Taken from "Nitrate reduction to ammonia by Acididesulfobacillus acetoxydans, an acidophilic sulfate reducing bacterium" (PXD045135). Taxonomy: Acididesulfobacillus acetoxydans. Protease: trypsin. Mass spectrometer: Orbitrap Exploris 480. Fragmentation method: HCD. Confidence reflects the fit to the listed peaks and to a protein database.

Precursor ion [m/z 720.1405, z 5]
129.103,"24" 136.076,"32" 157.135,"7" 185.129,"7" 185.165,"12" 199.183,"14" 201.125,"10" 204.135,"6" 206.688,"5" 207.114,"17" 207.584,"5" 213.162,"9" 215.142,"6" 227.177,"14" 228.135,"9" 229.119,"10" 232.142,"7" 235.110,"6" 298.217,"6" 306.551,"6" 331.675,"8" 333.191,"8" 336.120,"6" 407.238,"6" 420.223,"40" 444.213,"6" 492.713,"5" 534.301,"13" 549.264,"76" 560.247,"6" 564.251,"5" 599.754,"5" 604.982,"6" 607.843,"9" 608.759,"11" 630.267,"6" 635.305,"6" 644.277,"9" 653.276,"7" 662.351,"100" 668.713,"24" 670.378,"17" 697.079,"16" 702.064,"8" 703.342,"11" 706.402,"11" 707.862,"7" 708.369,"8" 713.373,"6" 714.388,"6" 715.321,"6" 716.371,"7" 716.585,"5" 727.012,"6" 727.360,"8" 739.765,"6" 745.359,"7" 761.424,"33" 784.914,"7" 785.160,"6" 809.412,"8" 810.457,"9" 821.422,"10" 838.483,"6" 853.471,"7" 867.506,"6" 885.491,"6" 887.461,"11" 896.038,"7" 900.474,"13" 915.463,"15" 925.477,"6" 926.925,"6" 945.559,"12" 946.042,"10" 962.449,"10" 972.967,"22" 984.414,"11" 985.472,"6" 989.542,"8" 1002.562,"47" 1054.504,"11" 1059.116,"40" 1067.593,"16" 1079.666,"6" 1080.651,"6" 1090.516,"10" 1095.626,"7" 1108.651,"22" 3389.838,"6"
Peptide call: AQYHQSPGDYSALAYDGMNLMAHALKQAGSTDGK
ID confidence: 0.90
Modified residues: none
Molecular formula: C154H234N44O52S2
Theoretical neutral mass: 3595.6460 Da
Precursor error: +5.6 ppm
Explained intensity: 19%
Backbone bonds with an ion: 11 of 33
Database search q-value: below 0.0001
Precursor neutral mass: 3595.666 Da
Stretches of unproven order: A1-S6, P7-D9, Y10-A12, G17-M18, N19-L20, M21-Q27, A28-D32, G33-K34
Fragment annotation: 136.076 = Y immonium, 129.103 = y1-H2O, 972.967 = y19²⁺, 915.463 = y18²⁺, 1054.504 = y20²⁺, 608.759 = b11-H2O²⁺, 703.342 = y20³⁺, 984.414 = b9, 821.422 = y16²⁺, 644.277 = b12-H2O²⁺, 708.369 = y14²⁺ isotope, 707.862 = y14²⁺, 745.359 = y8-H2O, 653.276 = b12²⁺, 635.305 = y7, 727.012 = y21³⁺, 715.321 = b6, 204.135 = y2, 492.713 = b9²⁺
Likely also present: ILAEKDPAKLPWKELGVDIVIESTGR, 4+, precursor 720.16. Ions: 227.177 = b2, 232.142 = y2, 333.191 = y3, 420.223 = y4, 549.264 = y5, 662.351 = y6, 670.378 = b6